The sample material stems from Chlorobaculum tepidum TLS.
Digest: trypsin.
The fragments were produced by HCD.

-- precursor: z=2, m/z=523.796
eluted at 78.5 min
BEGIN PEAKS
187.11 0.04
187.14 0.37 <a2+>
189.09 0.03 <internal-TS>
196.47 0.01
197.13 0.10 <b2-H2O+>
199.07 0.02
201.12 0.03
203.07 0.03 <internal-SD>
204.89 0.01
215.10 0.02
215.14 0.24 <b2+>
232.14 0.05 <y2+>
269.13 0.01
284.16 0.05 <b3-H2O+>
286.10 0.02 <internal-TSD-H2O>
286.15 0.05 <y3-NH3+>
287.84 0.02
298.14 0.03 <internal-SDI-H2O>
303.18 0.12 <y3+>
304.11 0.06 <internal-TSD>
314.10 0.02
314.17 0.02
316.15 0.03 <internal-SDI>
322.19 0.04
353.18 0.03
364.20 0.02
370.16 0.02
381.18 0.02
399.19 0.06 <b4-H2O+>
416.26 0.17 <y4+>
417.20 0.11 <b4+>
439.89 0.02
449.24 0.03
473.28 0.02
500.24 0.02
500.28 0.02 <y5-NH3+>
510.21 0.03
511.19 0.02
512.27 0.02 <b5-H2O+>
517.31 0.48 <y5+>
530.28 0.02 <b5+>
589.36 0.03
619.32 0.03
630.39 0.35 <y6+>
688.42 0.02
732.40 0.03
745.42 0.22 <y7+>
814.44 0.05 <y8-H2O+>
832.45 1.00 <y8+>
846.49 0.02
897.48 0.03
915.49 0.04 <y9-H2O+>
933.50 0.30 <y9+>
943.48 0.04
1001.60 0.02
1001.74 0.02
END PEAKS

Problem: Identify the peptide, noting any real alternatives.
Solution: {"LTSDITIAGR": "99%"}

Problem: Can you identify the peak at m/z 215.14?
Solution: Identity of m/z 215.14: b2+ - the first 2 residues (LT), charge 1+.

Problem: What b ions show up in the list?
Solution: b2, b4 and b5.

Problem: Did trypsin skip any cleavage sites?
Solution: None present.

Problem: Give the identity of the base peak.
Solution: The peak at m/z 832.45 belongs to y8+, i.e. the last 8 residues (SDITIAGR), charge 1+.